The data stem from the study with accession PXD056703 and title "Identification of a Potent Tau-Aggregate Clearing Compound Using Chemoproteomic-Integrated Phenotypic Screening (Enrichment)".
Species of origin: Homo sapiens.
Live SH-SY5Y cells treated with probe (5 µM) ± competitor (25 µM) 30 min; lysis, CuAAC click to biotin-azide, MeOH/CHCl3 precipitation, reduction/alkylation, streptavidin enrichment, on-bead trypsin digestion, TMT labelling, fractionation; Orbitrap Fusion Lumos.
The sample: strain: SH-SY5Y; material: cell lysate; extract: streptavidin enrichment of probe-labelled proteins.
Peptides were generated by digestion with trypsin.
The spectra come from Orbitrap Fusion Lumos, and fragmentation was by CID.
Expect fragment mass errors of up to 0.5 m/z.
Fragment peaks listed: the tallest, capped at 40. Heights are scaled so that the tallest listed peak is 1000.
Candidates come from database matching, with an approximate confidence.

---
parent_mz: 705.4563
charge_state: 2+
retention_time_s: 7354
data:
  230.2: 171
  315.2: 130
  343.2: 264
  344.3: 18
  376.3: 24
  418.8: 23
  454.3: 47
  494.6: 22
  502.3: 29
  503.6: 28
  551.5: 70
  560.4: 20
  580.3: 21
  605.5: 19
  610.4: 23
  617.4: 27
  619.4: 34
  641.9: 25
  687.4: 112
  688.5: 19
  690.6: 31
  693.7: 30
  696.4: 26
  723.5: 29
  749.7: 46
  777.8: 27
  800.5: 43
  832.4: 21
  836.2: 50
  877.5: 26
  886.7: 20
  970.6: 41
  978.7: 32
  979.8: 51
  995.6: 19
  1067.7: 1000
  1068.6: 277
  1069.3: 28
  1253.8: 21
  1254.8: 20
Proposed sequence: [TMT6plex]-IPGIIIAASAVR, 99%
Chemical formula: C62[13C]4H117N16[15N]O16
Calculated mass: 1408.8969 Da
Precursor error: +0.8 ppm
Matched intensity: 67%
Backbone bonds with an ion: 5 of 11
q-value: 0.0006
Protein match: DNA replication licensing factor MCM5 (MCM5, P33992)
Residues: 151-162
Observed mass: 1408.898 Da
Assignments:
| m/z | ion |
|---|---|
| 687.4 | y7 |
| 800.5 | y8 |
| 970.6 | y10 |
| 1067.7 | y11 |
| 343.2 | b1 |
| 610.4 | b4 |
| 723.5 | b5 |
| 978.7 | b8 |
| 315.2 | a1 |
| 696.4 | prec-18^2+ |
| 688.5 | y7 isotope |
| 1068.6 | y11 isotope |